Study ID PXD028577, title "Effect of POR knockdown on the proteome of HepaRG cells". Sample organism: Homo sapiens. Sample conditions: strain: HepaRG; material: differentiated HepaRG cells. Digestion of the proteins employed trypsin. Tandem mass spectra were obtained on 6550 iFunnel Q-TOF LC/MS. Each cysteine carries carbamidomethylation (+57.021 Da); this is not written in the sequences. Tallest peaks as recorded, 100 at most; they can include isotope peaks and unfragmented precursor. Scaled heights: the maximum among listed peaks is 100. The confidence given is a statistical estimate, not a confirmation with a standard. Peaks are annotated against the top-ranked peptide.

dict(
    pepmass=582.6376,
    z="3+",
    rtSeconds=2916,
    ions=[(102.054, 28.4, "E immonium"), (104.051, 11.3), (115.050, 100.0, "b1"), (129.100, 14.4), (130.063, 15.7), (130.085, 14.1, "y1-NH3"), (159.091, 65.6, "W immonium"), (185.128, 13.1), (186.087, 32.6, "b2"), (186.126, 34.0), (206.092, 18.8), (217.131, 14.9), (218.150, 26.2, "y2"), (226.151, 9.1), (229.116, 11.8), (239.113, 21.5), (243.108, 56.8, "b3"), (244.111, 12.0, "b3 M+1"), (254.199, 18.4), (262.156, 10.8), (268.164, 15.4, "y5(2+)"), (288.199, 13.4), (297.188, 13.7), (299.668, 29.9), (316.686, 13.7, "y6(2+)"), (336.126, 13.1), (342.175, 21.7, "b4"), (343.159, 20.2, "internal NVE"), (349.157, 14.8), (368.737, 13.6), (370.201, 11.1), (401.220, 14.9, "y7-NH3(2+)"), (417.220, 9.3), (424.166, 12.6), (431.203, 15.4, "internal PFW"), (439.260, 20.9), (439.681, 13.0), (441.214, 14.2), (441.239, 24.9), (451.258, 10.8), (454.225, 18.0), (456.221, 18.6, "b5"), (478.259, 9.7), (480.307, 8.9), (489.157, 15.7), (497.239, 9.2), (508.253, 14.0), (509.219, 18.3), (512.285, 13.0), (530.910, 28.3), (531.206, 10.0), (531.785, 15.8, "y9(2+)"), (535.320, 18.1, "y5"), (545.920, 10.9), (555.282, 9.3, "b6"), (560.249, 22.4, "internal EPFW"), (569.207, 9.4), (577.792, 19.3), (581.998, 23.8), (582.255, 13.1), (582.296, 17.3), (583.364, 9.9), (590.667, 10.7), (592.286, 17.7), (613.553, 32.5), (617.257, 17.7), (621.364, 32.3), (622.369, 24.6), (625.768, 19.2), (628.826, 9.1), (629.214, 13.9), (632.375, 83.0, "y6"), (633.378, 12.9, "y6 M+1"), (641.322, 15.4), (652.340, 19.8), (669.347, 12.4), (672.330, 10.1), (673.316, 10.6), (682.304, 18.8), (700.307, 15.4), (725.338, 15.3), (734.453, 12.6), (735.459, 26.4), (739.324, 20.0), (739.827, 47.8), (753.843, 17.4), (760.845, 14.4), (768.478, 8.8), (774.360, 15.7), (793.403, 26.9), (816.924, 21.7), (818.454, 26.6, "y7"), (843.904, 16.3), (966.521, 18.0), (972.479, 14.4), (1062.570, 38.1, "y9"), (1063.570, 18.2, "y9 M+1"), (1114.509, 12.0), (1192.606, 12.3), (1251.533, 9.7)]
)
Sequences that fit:
1) (carb)-AAGVNVEPFWPGLFAK, probability 0.90
Modifications: carbamylation on the N-terminus
Formula: C84H120N20O21
Precursor error: -1.6 ppm
Explained intensity: 36%
Bond coverage: 11 of 15
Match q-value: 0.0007
Protein match: Large ribosomal subunit protein P1 (RPLP1, P05386)
Position in protein: 34-49
Measured neutral mass: 1744.891 Da
Order not shown by the fragments: P8-F9, G12-F14, A15-K16